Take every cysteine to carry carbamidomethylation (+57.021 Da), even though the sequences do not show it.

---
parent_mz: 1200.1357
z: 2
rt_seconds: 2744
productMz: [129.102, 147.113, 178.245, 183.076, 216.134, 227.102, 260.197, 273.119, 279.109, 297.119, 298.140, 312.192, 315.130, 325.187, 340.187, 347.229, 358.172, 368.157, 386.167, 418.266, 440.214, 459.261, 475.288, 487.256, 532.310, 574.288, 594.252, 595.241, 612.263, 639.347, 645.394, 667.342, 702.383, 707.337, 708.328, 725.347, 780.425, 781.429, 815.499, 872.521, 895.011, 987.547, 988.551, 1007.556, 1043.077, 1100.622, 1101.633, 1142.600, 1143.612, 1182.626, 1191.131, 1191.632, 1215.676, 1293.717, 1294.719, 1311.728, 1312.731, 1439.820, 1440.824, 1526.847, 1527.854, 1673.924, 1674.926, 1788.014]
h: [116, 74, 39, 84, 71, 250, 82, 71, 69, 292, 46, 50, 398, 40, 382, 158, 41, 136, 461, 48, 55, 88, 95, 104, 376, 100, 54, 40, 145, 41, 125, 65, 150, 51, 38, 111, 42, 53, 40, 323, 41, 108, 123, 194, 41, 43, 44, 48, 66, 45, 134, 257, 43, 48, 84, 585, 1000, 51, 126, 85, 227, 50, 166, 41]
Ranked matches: none found
Neutral mass: 2398.257 Da

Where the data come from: The sample derives from Prevotella intermedia ATCC 25611 = DSM 20706. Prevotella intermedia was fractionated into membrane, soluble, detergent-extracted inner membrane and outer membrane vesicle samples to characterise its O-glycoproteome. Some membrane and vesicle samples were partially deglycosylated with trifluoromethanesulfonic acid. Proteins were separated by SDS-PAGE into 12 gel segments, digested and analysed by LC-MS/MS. Recorded for this sample: strain: ATCC 25611. The proteins had been digested by trypsin. Recorded on Orbitrap Fusion Lumos.